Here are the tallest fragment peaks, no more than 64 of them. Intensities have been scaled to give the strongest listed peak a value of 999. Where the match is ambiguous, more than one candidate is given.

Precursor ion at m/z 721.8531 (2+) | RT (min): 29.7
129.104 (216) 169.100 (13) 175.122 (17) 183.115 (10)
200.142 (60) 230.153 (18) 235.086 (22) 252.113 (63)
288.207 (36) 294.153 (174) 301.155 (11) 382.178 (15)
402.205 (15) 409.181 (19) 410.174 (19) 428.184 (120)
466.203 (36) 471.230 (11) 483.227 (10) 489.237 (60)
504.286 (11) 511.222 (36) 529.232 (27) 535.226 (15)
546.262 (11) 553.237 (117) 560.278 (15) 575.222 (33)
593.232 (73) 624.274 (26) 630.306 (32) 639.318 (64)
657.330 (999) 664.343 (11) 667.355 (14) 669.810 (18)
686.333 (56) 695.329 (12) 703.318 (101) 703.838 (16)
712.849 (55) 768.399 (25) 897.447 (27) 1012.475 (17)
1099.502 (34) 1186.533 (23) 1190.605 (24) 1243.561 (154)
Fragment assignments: y1 +R = 175.122, y2 +L = 288.207, y4 +SE = 504.286, y5 +Y = 667.355, y6 +T = 768.399, y7 +E = 897.447, y8 +D = 1012.475, y9 +S = 1099.502, y10 +S = 1186.533, y11 +G = 1243.561, y12++ +K = 686.333, b2 +AK = 200.142, b6 = 546.262, b2-NH3 = 183.115, b6-NH3 = 529.232, precursor-H2O++ = 712.849
Proposed peptide: AKGSSDETYSELR
Reliability: 0.99
PTMs: none | Chemical formula: C59H95N17O25 | Calculated mass: 1441.6685 Da | Error: +16.0 ppm | Share of listed intensity explained: 19% | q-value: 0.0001 | Measured neutral mass: 1441.692 Da | Residues whose order the peaks leave open: S10-E11

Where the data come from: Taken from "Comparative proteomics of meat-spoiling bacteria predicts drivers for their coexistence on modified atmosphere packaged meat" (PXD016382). Sample details: material: bacterial cells; medium: meat simulation medium; time: exponential growth phase. For digestion, trypsin was used. These are HCD spectra acquired on Q Exactive HF-X.